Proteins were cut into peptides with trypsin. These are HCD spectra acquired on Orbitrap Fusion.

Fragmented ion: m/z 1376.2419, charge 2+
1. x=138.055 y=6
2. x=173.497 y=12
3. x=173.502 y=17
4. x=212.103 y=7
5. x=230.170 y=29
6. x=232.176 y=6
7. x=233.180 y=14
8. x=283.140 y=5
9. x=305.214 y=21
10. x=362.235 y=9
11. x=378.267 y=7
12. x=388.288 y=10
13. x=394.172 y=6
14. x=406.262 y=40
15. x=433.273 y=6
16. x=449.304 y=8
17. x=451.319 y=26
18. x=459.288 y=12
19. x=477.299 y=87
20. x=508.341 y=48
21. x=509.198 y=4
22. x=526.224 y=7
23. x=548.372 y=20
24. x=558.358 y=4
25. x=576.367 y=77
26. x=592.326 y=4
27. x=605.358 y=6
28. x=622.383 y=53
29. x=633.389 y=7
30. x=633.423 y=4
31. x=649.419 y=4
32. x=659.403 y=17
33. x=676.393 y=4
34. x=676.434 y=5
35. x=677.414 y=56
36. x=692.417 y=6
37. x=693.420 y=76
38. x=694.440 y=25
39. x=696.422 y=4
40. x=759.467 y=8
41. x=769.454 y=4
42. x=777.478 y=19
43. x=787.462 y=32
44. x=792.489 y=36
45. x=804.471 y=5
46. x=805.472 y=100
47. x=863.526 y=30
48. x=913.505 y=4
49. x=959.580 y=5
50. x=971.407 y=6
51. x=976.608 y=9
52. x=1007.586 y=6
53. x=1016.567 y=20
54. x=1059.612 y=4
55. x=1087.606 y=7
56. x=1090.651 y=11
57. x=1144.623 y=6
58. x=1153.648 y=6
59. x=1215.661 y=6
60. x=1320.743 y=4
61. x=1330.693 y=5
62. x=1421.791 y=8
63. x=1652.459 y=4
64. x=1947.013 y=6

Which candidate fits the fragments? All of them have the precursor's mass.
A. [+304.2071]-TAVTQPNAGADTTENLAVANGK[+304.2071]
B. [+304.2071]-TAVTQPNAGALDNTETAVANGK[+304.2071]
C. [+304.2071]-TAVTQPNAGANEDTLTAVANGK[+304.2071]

Option A, [+304.2071]-TAVTQPNAGADTTENLAVANGK[+304.2071].

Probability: 0.99
Peak labels: [(451.319, "y1 +K[+304.2071]"), (508.341, "y2 +G"), (622.383, "y3 +N"), (693.420, "y4 +A"), (792.489, "y5 +V"), (863.526, "y6 +A"), (976.608, "y7 +L"), (1090.651, "y8 +N"), (1320.743, "y10 +TE"), (1421.791, "y11 +T"), (1947.013, "y17"), (406.262, "b1 +[+304.2071]-T"), (477.299, "b2 +A"), (576.367, "b3 +V"), (677.414, "b4 +T"), (805.472, "b5 +Q"), (1016.567, "b7 +PN"), (1087.606, "b8 +A"), (1144.623, "b9 +G"), (1215.661, "b10 +A"), (1330.693, "b11 +D"), (605.358, "y3-NH3"), (676.393, "y4-NH3"), (959.580, "y7-NH3"), (459.288, "b2-H2O"), (558.358, "b3-H2O"), (659.403, "b4-H2O"), (787.462, "b5-H2O"), (378.267, "a1"), (449.304, "a2"), (548.372, "a3"), (649.419, "a4"), (777.478, "a5"), (1059.612, "a8"), (212.103, "PN internal"), (283.140, "PNA internal"), (526.224, "PNAGAD internal"), (305.214, "cleaved tag")]